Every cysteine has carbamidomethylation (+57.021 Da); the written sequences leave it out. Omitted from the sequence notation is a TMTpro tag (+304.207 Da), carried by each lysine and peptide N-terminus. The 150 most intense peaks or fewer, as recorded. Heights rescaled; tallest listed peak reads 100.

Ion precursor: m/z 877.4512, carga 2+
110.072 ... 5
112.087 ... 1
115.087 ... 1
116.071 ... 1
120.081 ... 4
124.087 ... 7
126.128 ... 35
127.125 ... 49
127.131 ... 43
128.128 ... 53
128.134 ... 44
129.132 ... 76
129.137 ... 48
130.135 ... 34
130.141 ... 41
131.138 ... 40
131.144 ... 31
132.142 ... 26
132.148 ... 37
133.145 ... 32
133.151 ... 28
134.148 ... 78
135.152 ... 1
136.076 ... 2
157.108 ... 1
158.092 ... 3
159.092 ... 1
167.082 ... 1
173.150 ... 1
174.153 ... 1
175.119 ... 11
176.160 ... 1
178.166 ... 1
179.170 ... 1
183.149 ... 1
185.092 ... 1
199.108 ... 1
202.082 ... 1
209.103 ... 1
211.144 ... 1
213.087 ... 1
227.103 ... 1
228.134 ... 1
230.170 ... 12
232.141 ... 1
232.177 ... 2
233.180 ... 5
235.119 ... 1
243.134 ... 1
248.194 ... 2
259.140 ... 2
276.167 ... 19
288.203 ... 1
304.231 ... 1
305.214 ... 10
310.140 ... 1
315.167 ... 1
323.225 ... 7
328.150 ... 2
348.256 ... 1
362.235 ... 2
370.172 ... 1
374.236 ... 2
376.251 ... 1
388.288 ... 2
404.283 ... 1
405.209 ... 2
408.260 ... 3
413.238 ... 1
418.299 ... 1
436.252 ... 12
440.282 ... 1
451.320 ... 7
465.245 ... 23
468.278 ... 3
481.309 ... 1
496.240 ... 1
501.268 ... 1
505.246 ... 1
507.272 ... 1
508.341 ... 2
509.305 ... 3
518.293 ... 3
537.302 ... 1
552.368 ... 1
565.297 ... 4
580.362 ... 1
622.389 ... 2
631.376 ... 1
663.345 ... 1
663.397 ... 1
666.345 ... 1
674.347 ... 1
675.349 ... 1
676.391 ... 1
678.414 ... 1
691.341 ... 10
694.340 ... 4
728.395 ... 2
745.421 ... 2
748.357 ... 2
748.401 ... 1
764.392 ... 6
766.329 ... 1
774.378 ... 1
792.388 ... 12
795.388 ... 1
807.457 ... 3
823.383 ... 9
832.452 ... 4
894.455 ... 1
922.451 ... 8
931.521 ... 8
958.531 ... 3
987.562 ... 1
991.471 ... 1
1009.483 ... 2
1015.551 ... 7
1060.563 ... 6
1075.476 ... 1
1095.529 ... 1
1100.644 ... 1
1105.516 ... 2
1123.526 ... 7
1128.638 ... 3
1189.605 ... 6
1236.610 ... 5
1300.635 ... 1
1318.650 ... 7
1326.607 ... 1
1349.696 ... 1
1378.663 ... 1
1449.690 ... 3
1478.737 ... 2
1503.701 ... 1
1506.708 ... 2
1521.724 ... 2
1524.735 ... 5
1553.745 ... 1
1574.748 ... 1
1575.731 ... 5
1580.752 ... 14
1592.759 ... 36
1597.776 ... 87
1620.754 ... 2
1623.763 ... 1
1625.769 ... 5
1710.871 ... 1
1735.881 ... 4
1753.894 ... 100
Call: MEEEVSNILETR
Posterior probability: 0.99
Next best: -
Error: -0.6 ppm
Matched intensity: 73%
Cleavages seen: 11 of 11
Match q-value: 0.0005
Protein match: Versican core protein (LOC103057662, A0A9F5IU45)
Taxon: Python bivittatus
Measured neutral mass: 1752.888 Da
Order taken from the database: none
Fragment assignments: 175.119 [y1], 276.167 [y2], 405.209 [y3], 518.293 [y4], 631.376 [y5], 745.421 [y6], 832.452 [y7], 931.521 [y8], 1060.563 [y9], 1189.605 [y10], 1318.650 [y11], 436.252 [b1], 565.297 [b2], 694.340 [b3], 823.383 [b4], 922.451 [b5], 1009.483 [b6], 1123.526 [b7], 1236.610 [b8], 1349.696 [b9], 1478.737 [b10], 157.108 [y1-H2O], 158.092 [y1-NH3], 259.140 [y2-NH3], 501.268 [y4-NH3], 728.395 [y6-NH3], 1300.635 [y11-H2O], 991.471 [b6-H2O], 1105.516 [b7-H2O], 408.260 [a1], 537.302 [a2], 666.345 [a3], 795.388 [a4], 894.455 [a5], 1095.529 [a7], 1753.894 [p], 315.167 [int(SNI)], 112.087 [Imm-R-NH3], 305.214 [tag ion], 126.128 [reporter], 127.125 [reporter], 127.131 [reporter], 128.128 [reporter], 128.134 [reporter], 129.132 [reporter], 129.137 [reporter], 130.135 [reporter], 130.141 [reporter], 131.138 [reporter], 131.144 [reporter], 132.142 [reporter], 132.148 [reporter], 133.145 [reporter], 133.151 [reporter], 134.148 [reporter], 135.152 [reporter]

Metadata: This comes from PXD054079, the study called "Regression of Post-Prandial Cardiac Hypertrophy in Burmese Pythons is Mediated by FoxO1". Taxonomy: Python bivittatus. Proteolysis: trypsin. Instrument = Q Exactive HF-X. Charge deconvolution was applied to those fragments whose charge was readable.